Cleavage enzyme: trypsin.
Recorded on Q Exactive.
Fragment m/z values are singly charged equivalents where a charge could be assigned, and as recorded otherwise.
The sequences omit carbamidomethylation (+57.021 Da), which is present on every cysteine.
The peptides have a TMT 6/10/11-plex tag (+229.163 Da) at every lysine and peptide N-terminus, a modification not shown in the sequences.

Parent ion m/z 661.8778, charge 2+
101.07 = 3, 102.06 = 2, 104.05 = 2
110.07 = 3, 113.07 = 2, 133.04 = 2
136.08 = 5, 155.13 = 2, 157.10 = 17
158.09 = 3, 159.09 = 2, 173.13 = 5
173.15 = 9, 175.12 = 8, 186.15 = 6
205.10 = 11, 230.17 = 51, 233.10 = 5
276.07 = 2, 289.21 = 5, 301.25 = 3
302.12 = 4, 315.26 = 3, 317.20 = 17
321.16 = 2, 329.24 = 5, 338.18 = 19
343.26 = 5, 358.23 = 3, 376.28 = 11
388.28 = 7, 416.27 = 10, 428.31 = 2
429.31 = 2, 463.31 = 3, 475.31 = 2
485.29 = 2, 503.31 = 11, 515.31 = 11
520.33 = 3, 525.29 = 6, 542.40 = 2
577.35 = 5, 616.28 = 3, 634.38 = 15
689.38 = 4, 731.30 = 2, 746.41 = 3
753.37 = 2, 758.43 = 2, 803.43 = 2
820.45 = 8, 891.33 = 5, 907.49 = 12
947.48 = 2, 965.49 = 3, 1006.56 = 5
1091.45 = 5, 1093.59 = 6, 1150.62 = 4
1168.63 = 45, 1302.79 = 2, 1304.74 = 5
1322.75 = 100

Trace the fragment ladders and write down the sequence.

For precursor m/z 661.8778 and charge 2+: neutral mass 1321.741 Da.

The y ladder begins at 19.018 (water plus a proton) and is read from the C-terminus:
y1 376.28: +357.26 = K(+229.16)
y2 463.31: +87.03 = S
y3 520.33: +57.02 = G
y4 577.35: +57.02 = G
y5 634.38: +57.03 = G
y6 820.45: +186.07 = W
y7 907.49: +87.04 = S
y8 1006.56: +99.07 = V
Final y -> MH+: 316.19 = S with the terminal +229.16

b ladder (N-terminus first), start = proton (1.007):
b1 317.20: +316.19 = S with the terminal +229.16
b2 416.27: +99.07 = V
b3 503.31: +87.04 = S
b4 689.38: +186.07 = W
b5 746.41: +57.03 = G
b6 803.43: +57.02 = G
b8 947.48: +144.05 = a mass that would fit G + S
Delta (MH+ - H2O - last b): 357.26 = K(+229.16)

The assignment is SVSWGGGSK, and calculation gives its mass as 1321.740 Da.

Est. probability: 0.99
Assignments: precursor (1322.75) | tag ion (230.17) | b1 (317.20) | y5 (634.38) | y7 (907.49) | y1 (376.28) | b3 (503.31) | b2 (416.27) | y6 (820.45) | a2 (388.28) | y4 (577.35) | a1 (289.21) | y8 (1006.56) | b4 (689.38) | y3 (520.33) | b5 (746.41) | y2 (463.31) | b3-H2O (485.29) | imm. W (159.09) | b6 (803.43) | b8 (947.48) | a3 (475.31)